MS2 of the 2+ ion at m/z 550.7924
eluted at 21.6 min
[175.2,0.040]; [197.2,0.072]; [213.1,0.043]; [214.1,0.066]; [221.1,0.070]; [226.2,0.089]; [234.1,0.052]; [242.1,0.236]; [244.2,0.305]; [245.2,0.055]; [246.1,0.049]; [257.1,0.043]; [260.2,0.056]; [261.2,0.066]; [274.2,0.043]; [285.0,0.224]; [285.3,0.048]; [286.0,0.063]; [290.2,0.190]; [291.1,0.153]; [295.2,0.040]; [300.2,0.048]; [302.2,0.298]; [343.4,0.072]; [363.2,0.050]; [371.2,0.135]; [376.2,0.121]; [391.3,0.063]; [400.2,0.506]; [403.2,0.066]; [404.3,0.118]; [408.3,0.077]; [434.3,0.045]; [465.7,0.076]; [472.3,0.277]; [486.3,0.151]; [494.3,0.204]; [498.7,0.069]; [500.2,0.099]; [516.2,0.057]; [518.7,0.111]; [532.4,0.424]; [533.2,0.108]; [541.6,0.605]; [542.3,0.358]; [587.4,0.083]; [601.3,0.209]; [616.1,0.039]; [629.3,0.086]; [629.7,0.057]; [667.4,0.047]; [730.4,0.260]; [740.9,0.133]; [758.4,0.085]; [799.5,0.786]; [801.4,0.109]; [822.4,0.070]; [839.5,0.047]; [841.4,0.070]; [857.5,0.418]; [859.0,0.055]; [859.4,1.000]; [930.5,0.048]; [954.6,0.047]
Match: LKEEEEVPK
ID confidence: 99%
Modified residues: none; Elemental formula: C48H81N11O18; Calculated mass: 1099.5761 Da; Matched intensity: 43%; Species: Prymnesium parvum; Stretches of unproven order: none
Fragment matches:
y2 +PK 244.2
y4 +EV 472.3
y5 +E 601.3
y6 +E 730.4
y7 +E 859.4
y8^2+ +K 494.3
b2 +LK 242.1
b3 +E 371.2
b4 +E 500.2
b5 +E 629.3
b6 +E 758.4
b7 +V 857.5
b8 +P 954.6
y2-H2O 226.2
y7-H2O 841.4
b7-H2O 839.5
p-H2O^2+ 541.6

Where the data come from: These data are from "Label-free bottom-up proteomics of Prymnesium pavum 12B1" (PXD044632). The sample was obtained from Prymnesium parvum. Digestion was done with trypsin. The measurements used Orbitrap Fusion as the mass spectrometer and CID for fragmentation. Fragment tolerance: 0.5 m/z.